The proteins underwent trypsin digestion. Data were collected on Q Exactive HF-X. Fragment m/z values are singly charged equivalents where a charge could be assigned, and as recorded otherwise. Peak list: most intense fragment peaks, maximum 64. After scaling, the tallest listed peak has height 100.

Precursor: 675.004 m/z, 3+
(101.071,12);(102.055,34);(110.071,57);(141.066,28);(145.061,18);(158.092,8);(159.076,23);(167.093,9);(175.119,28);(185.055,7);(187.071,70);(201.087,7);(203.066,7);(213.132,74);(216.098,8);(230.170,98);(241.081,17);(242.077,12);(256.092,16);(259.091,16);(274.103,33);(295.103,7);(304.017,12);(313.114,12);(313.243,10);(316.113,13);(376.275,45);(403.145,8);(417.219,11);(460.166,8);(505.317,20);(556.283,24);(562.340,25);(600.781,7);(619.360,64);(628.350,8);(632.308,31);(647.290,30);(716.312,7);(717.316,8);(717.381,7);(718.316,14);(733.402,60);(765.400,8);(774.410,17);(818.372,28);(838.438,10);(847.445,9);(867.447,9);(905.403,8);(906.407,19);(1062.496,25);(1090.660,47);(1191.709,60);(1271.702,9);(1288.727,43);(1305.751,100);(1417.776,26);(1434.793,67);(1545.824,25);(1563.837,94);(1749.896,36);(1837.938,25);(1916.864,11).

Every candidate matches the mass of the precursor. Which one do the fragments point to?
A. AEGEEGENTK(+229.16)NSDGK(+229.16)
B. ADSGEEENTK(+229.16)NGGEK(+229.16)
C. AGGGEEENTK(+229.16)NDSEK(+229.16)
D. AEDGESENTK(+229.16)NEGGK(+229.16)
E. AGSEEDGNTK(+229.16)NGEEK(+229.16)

Candidate B.

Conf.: 99%
Peak labels: 102.055 is imm(E), 145.061 is int SG, 159.076 is a2, 185.055 is int DS-H2O, 187.071 is b2, 203.066 is int DS, 216.098 is int NT, 230.170 is intact tag, 241.081 is int EE-H2O, 256.092 is b3-H2O, 259.091 is int EE, 274.103 is b3, 313.114 is b4-H2O, 316.113 is int GEE, 376.275 is y1, 403.145 is int SGEE, 460.166 is b5, 505.317 is y2, 562.340 is y3, 619.360 is y4, 733.402 is y5, 1090.660 is y6, 1191.709 is y7, 1288.727 is y8-NH3, 1305.751 is y8, 1417.776 is y9-NH3, 1434.793 is y9, 1545.824 is y10-H2O, 1563.837 is y10, 1749.896 is y12